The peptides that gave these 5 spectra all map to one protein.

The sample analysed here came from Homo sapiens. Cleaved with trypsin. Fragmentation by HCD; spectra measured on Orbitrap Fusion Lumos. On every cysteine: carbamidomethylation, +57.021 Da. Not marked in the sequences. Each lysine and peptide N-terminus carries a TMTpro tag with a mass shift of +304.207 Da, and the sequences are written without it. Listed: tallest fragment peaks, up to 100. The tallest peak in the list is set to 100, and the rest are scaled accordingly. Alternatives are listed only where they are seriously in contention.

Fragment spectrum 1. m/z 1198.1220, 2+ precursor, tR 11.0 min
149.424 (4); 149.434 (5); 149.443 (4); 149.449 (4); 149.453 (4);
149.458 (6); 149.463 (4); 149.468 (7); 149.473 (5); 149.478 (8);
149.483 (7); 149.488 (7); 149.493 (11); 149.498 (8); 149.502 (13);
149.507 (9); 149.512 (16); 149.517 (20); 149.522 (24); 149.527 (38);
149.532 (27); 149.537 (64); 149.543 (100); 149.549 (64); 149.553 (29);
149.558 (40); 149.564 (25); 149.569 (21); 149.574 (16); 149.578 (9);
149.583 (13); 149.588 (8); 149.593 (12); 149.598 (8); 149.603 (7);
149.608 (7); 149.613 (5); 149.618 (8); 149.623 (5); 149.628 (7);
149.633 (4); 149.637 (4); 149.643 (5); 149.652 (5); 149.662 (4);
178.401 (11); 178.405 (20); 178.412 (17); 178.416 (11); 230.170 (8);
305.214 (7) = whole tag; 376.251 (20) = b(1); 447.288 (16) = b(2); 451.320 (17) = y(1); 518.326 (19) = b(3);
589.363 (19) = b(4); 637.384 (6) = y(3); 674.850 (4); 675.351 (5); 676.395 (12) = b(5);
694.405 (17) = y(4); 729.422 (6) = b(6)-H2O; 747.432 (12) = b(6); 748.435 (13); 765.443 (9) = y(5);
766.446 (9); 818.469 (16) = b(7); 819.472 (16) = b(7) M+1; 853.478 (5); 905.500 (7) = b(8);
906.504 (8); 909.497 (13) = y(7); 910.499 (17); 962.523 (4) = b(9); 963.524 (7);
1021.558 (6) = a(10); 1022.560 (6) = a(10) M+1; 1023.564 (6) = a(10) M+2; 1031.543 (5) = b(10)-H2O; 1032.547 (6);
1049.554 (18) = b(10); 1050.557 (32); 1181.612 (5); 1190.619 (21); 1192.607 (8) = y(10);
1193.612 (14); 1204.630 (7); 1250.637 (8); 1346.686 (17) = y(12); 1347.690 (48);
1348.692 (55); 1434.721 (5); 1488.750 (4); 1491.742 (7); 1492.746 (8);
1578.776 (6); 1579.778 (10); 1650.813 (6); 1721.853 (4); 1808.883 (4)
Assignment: AAAASAASGSPGPGEGSAGGEK 99%

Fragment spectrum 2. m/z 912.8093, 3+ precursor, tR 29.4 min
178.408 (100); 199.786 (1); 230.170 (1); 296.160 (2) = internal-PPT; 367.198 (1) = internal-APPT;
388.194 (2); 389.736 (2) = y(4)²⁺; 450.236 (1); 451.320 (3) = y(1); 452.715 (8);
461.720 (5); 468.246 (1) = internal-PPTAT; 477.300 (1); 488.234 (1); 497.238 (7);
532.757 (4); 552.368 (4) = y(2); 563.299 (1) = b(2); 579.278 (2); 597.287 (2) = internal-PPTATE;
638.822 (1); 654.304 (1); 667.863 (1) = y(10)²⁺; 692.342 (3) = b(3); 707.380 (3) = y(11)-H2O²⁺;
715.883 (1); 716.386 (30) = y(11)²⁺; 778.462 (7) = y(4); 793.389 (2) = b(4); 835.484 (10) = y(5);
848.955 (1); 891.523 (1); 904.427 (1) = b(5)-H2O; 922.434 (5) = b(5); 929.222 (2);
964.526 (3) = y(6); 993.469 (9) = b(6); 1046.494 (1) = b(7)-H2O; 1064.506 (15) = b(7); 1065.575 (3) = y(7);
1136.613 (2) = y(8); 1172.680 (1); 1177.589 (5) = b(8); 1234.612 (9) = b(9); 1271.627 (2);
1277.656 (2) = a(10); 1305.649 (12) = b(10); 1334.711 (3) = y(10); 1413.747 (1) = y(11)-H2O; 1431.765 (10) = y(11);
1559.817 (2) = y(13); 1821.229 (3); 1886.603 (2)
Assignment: EEETEAAIGAPPTATEGPETK 99%

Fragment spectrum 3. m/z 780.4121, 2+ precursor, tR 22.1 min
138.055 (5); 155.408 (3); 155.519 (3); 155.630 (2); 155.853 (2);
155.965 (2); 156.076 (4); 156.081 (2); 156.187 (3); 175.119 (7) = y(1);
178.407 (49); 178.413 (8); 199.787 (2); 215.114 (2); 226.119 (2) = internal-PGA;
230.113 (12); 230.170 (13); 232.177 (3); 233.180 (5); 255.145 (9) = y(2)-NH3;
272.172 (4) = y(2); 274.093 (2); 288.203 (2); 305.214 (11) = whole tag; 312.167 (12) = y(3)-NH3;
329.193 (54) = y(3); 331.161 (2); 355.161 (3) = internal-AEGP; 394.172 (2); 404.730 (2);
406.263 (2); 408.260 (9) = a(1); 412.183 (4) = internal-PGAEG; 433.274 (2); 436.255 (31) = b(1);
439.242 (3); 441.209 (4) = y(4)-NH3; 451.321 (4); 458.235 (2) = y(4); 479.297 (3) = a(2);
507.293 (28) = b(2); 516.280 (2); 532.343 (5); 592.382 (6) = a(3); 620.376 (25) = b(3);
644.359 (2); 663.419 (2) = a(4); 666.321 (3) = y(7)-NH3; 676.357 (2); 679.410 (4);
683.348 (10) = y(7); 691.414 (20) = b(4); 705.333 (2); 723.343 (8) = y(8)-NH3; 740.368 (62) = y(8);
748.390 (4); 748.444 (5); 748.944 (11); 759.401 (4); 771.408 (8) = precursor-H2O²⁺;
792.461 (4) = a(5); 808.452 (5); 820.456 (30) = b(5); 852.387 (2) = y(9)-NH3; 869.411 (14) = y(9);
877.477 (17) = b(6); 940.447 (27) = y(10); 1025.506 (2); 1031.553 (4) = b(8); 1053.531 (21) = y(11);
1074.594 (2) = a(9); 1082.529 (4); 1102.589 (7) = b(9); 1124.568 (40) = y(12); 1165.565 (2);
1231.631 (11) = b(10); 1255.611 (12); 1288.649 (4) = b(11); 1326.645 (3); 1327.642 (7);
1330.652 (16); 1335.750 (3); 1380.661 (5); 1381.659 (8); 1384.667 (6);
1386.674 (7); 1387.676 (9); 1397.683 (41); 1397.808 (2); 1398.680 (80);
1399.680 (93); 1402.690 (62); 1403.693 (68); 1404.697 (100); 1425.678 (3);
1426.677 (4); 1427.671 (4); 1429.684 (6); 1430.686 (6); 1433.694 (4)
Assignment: MALAEGPGAEGPR 99%

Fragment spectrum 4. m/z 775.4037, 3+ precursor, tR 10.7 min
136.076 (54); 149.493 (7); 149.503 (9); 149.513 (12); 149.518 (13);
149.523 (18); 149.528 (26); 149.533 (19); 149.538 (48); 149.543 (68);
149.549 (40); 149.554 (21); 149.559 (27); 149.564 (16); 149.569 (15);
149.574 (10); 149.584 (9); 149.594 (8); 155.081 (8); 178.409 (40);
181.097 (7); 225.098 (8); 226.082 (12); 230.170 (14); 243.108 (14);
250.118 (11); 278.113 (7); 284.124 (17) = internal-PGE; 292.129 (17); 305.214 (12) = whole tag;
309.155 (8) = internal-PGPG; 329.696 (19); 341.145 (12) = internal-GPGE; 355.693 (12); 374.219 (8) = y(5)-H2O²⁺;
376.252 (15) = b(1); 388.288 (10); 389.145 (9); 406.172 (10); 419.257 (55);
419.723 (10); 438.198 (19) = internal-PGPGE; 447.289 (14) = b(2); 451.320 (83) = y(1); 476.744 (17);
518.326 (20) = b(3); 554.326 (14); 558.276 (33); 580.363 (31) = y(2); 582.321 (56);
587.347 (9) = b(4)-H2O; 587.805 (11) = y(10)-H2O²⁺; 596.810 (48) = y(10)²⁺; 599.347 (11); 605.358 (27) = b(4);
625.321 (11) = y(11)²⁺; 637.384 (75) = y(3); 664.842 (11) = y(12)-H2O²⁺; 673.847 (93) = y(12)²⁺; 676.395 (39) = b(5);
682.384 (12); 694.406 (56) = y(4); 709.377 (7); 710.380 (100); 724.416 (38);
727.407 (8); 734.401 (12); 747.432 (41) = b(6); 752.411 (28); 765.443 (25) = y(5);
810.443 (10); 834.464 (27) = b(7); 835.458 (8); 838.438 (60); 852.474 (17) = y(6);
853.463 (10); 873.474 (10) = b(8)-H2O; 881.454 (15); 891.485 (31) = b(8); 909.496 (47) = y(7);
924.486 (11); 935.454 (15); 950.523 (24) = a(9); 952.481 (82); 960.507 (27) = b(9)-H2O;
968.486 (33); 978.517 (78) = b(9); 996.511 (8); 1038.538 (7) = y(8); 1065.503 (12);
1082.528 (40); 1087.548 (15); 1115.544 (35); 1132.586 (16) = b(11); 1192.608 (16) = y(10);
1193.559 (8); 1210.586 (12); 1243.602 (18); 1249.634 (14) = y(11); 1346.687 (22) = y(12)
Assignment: AAASAASGSPGPGEGSAGGEK 99%

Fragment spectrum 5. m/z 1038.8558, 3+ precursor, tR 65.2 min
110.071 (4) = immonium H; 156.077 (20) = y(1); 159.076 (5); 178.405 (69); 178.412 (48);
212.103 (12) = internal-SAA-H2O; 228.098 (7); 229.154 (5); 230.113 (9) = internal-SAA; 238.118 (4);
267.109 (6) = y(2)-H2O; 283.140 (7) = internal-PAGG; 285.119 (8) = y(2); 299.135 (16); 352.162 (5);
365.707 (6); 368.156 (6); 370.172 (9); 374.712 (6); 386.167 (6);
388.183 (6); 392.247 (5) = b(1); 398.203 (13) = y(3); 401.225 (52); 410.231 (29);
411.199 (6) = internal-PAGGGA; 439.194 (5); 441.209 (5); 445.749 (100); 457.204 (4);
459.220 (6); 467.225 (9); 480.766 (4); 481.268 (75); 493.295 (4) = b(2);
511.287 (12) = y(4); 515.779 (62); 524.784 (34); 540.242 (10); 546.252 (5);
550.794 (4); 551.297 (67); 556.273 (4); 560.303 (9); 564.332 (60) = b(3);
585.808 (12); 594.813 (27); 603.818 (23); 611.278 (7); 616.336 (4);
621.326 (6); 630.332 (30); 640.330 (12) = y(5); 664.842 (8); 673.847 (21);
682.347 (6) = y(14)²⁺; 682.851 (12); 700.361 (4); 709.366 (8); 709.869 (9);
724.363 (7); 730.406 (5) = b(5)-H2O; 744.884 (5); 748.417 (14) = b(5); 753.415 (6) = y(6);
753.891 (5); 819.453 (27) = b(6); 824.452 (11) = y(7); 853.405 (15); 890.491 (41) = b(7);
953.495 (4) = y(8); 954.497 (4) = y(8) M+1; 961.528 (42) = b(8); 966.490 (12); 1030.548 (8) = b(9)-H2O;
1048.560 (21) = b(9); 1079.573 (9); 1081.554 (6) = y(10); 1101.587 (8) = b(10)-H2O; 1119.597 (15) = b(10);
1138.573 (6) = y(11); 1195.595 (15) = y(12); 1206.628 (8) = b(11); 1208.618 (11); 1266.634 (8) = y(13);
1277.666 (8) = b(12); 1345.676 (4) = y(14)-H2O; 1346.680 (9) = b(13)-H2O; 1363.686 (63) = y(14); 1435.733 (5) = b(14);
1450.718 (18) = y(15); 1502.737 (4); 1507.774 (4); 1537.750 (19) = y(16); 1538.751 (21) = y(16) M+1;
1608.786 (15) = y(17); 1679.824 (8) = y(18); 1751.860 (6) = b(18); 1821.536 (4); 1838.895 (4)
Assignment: STAPSAAASASASAAASSPAGGGAEALELLEH 99%

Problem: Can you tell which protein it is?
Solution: Transcription intermediary factor 1-beta (TRIM28, Q13263).

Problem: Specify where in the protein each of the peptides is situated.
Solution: AAAASAASGSPGPGEGSAGGEK (10-31), AAASAASGSPGPGEGSAGGEK (11-31), STAPSAAASASASAAASSPAGGGAEALELLEH (33-64), EEETEAAIGAPPTATEGPETK (555-575), MALAEGPGAEGPR (579-591).

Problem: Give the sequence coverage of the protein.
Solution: Sequence coverage is 11% (88 of 835 residues).